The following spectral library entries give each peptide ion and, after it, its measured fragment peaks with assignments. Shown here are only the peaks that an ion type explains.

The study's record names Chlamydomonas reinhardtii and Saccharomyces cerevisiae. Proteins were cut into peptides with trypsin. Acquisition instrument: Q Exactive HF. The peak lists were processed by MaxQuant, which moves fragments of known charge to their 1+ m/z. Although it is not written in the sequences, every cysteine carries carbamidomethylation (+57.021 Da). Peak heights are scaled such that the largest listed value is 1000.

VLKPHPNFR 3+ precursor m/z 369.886
84.081	243 Imm-K-NH3
86.097	542 Imm-L/I
110.072	220 Imm-H
120.081	435 Imm-F
158.093	142 y1-NH3
175.119	393 y1
185.165	281 a2
267.146	218 y4^2
436.229	154 y3
533.282	1000 y4
670.341	380 y5
767.396	835 y6
895.488	186 y7
Match confidence: 0.99

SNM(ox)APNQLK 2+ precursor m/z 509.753
84.045	173 Imm-Q-NH3
84.081	537 Imm-K-NH3
86.097	750 Imm-L/I
87.056	152 Imm-N
101.072	190 Imm-Q
129.102	1000 y1-H2O
130.086	385 y1-NH3
147.113	503 y1
202.082	260 b2
332.092	143 b3-NH3
340.162	183 int PNQ
349.117	159 b3
599.352	755 y5
670.387	346 y6
Match confidence: 0.99